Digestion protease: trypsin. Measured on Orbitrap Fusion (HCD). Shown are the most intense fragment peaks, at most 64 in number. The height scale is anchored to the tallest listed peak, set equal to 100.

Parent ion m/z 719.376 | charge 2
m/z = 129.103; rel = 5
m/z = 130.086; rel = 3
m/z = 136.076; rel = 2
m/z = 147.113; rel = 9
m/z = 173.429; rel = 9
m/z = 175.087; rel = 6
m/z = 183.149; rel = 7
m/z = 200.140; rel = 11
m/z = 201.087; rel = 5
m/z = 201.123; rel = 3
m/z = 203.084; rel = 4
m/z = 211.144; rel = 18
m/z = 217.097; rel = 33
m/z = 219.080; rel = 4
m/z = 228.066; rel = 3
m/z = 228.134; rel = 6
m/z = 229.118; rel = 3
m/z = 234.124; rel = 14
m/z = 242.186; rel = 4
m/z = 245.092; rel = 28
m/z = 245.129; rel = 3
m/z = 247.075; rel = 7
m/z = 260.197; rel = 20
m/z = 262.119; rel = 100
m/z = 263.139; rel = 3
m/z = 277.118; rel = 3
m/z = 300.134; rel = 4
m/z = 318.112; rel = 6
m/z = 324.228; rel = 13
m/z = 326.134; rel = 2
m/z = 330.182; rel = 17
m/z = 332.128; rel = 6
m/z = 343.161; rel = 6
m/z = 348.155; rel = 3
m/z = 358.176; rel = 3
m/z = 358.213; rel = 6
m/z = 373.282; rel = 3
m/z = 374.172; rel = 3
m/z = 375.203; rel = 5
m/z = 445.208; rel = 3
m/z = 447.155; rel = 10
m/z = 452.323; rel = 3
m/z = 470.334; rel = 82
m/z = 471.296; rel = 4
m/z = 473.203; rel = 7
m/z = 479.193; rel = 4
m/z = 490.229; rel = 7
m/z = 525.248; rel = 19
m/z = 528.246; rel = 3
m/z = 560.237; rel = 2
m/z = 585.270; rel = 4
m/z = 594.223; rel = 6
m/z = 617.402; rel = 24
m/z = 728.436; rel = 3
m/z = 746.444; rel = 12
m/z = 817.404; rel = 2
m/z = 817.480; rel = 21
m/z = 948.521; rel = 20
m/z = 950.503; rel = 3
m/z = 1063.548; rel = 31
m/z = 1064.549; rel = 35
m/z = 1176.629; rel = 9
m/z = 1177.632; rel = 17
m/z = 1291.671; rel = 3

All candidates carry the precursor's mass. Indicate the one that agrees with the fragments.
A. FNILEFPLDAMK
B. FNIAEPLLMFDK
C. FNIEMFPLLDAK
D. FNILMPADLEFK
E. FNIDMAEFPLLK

E
Matching b and y ions: 5 for A, 5 for B, 5 for C, 5 for D and 13 for E.

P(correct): 0.99
Peak identities: y1-H2O 129.10 | y1-NH3 130.09 | y1 147.11 | PL-CO internal 183.15 | NI-CO internal 200.14 | AE internal 201.09 | ID-CO internal 201.12 | MA internal 203.08 | PL internal 211.14 | DM-CO internal 219.08 | NI internal 228.13 | ID internal 229.12 | a2 234.12 | y2-H2O 242.19 | b2-NH3 245.09 | FP internal 245.13 | DM internal 247.08 | y2 260.20 | b2 262.12 | EF internal 277.12 | DMA internal 318.11 | PLL internal 324.23 | MAE internal 332.13 | NID internal 343.16 | AEF internal 348.16 | b3-NH3 358.18 | FPL internal 358.21 | y3 373.28 | EFP internal 374.17 | b3 375.20 | AEFP internal 445.21 | DMAE internal 447.16 | y4-H2O 452.32 | y4 470.33 | FPLL internal 471.30 | b4-NH3 473.20 | MAEF internal 479.19 | b4 490.23 | y5 617.40 | y6-H2O 728.44 | y6 746.44 | y7 817.48 | y8 948.52 | y9 1063.55 | y9 13C 1064.55 | y10 1176.63